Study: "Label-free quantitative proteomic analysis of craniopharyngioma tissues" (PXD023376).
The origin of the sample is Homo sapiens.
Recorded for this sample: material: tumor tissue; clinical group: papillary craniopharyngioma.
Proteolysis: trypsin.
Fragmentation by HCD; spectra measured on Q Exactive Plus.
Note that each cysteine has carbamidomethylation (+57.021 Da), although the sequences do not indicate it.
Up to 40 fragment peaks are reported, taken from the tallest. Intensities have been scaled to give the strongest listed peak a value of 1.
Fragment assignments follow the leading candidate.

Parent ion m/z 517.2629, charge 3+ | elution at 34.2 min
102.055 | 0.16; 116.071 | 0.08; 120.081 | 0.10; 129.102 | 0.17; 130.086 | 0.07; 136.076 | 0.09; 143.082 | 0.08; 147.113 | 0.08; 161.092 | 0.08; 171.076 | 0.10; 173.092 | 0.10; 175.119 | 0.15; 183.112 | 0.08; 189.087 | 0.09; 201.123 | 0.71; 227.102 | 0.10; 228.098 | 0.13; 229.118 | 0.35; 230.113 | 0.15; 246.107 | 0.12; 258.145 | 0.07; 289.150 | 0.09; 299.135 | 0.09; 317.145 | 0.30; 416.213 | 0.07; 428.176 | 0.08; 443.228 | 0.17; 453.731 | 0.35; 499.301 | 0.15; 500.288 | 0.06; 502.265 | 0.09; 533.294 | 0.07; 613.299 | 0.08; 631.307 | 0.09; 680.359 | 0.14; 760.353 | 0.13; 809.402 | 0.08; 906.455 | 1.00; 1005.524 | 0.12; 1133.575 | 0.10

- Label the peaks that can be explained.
  y1 = 147.113 | y4 = 533.294 | y5 = 680.359 | y6 = 809.402 | y7 = 906.455 | y7²⁺ = 453.731 | y8 = 1005.524 | y10 = 1133.575 | b2 = 229.118 | y1-H2O = 129.102 | y1-NH3 = 130.086 | y2-H2O = 258.145 | a2 = 201.123 | ST-CO internal = 161.092 | ST-H2O internal = 171.076 | ST internal = 189.087 | PE internal = 227.102 | STG-H2O internal = 228.098 | TGA internal = 230.113 | STG internal = 246.107 | STGA internal = 317.145 | PEFK internal = 502.265 | PEFKE internal = 631.307 | PEFKEE internal = 760.353 | immonium E = 102.055 | immonium F = 120.081

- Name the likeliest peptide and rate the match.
  VESTGAVPEFKEEK
Conf.: high

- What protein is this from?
  Hydroxysteroid dehydrogenase-like protein 2 (HSDL2, Q6YN16), residues 285 to 298.

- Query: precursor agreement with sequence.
  m/z calculated: 517.2630. Resulting error: -0.2 ppm.